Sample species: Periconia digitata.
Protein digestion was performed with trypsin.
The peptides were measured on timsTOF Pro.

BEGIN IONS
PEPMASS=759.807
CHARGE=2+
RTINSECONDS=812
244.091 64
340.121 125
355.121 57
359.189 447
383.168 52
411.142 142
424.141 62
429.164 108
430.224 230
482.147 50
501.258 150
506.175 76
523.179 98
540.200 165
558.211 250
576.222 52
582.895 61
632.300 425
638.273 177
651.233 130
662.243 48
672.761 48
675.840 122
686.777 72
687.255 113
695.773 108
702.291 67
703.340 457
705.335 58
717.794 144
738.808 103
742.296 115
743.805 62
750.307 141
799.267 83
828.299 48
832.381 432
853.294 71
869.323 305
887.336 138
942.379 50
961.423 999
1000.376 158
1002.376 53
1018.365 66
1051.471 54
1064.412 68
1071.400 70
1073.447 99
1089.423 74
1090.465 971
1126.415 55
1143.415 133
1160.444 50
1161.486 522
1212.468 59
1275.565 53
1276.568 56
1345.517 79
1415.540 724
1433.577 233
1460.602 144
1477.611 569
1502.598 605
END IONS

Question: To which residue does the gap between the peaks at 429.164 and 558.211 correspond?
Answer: Here the gap is 129.047, a match for glutamate (E) with its residue mass of 129.043.

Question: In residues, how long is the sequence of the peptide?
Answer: Length: 14 residues.

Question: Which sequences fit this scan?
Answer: ENNAEEEAMAAPDK (confidence 90%)

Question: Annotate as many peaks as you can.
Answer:
961.42: y9+
1090.47: y10+
1161.49: y11+
703.34: y7+
359.19: y3+
832.38: y8+
632.30: y6+
869.32: b8-H2O+
558.21: b5+
430.22: y4+
638.27: y12++
540.20: b5-H2O+
1000.38: b9-H2O+
501.26: y5+
887.34: b8+
1143.42: b11-NH3+
340.12: b3-H2O+
687.26: b6+
429.16: b4+
1073.45: y10-NH3+
799.27: b7-NH3+
1089.42: b10+
686.78: y13-NH3++
1071.40: b10-H2O+
1018.37: b9+
244.09: b2+
1276.57: y12+ isotope
1275.57: y12+
1160.44: b11+

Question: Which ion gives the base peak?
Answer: Ion: y9+. m/z: 961.423. Corresponds to the last 9 residues (EEAMAAPDK), charge 1+.